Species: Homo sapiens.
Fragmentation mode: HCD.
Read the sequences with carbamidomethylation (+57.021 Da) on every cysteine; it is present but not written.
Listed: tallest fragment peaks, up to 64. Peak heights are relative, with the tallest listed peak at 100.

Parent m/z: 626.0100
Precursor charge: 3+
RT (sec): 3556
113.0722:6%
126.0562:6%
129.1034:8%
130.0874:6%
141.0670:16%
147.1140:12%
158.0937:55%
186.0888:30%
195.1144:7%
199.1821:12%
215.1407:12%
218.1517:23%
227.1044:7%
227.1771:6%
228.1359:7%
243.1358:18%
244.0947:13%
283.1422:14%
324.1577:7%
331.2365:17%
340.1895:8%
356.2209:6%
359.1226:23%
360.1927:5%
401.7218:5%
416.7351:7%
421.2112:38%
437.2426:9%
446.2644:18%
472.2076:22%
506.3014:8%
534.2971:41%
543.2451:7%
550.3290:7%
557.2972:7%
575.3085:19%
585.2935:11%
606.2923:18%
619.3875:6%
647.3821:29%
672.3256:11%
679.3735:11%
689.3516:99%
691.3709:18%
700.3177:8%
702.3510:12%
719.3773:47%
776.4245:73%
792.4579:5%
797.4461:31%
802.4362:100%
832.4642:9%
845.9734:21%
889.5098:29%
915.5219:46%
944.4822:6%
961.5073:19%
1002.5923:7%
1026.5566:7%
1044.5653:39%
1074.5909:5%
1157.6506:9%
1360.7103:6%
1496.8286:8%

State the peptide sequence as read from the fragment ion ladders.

Converting the precursor at m/z 626.0100 (3+) to neutral mass gives 1875.008 Da.

Start at 19.018 (water plus a proton) and follow the y series from the C-terminus:
y1 147.1140: +128.0962 = K
y2 218.1517: +71.0377 = A
y3 331.2365: +113.0848 = L/I
y4 446.2644: +115.0279 = D
y5 575.3085: +129.0441 = E
y6 689.3516: +114.0431 = N
y7 802.4362: +113.0846 = L/I
y8 915.5219: +113.0857 = L/I
y9 1044.5653: +129.0434 = E
y10 1157.6506: +113.0853 = L/I
y? 1496.8286: +339.1780 = residues left unassigned
Last y -> MH+ (whole peptide): 379.19 = residues left unassigned

b fragments, read from the N-terminus, starting with one proton (1.007):
b2 186.0888: +185.0815 = a gap (could be A + N, or G + Q, in either order)
b3 283.1422: +97.0534 = P
b? 606.2923: +323.1501 = a gap (could be H + W, in either order)
b? 719.3773: +113.0850 = L/I
b? 832.4642: +113.0869 = L/I
b? 961.5073: +129.0431 = E
b? 1074.5909: +113.0836 = L/I

From b 283.1422, y 1496.8286 and the neutral mass: 97.05 = P
From b 606.2923, y 1496.8286 and the neutral mass: 226.10 = a gap (could be E + P, in either order)

Partial sequence: [185.0815 Da]PP[226.10 Da]LLELLNEDLAK. Any L could be I.

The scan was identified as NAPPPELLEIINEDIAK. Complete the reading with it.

NA weighs 185.080, for the gap of 185.0815.
PE weighs 226.095, for the gap of 226.10.
Whole peptide: calculated 1874.999 Da, measured 1875.008.

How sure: very strong, 99%
Peak assignments:
129.1034: y1-18
130.0874: y1-17
147.1140: y1
158.0937: a2
186.0888: b2
195.1144: PP internal
199.1821: LL-28 internal
215.1407: EL-28 internal
218.1517: y2
227.1044: PE internal
227.1771: LL internal
228.1359: IN internal
243.1358: EL internal
244.0947: NE internal
283.1422: b3
324.1577: PPE internal
331.2365: y3
340.1895: PEL internal
356.2209: ELL internal
359.1226: NED internal
401.7218: y7^2
421.2112: PPPE internal
437.2426: PPEL internal
446.2644: y4
472.2076: INED internal
534.2971: PPPEL internal
550.3290: PPELL internal
557.2972: y5-18
575.3085: y5
606.2923: b6
647.3821: PPPELL internal
672.3256: y6-17
679.3735: PPELLE internal
689.3516: y6
702.3510: b7-17
719.3773: b7
797.4461: y14^2
802.4362: y7
832.4642: b8
845.9734: y15^2
915.5219: y8
944.4822: b9-17
961.5073: b9
1026.5566: y9-18
1044.5653: y9
1074.5909: b10
1157.6506: y10
1496.8286: y13